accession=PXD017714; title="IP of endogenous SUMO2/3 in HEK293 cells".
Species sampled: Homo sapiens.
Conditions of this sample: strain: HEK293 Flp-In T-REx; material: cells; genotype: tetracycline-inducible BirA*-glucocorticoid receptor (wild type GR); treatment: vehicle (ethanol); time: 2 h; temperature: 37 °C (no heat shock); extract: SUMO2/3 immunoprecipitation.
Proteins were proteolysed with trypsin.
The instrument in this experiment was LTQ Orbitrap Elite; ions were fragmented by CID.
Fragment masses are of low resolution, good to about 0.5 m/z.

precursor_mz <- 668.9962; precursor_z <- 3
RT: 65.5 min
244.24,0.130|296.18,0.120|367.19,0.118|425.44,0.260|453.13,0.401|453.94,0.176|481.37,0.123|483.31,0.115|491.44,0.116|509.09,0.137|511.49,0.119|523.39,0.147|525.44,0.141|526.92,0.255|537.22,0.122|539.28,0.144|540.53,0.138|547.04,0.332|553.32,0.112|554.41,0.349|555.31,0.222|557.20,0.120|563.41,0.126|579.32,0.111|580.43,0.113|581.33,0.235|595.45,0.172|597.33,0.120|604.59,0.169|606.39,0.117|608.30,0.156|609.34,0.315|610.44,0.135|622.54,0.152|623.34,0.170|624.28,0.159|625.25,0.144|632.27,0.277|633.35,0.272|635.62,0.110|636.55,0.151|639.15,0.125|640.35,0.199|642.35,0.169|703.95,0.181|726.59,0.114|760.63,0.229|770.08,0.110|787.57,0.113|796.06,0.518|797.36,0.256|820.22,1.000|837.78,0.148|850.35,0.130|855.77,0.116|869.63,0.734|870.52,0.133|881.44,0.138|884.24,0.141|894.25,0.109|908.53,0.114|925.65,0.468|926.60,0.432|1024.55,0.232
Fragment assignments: 244.24 -> y2 +PK, 554.41 -> y4 +YF, 797.36 -> y6 +QD, 925.65 -> y7 +Q, 1024.55 -> y8 +V, 703.95 -> y11++ +NHM, 760.63 -> y12++ +L, 796.06 -> y13++ +A, 869.63 -> y14++ +M(+15.99), 850.35 -> b8, 491.44 -> b9++ +M, 726.59 -> b13++, 881.44 -> b15++ +YF, 581.33 -> b6-H2O
Interpretation: GPLM(+15.99)ALNHMVQQDYFPK
Certainty: confident, 99%
PTMs: oxidation on M4 | Bonds covered: 10 of 16 | Protein match: Ran GTPase-activating protein 1 (RANGAP1, P46060) | Observed mass: 2003.967 Da | Peptide ends: one end was not made by the enzyme | Residues whose order the peaks leave open: G1-L3, N7-H8, Q12-D13, Y14-F15, P16-K17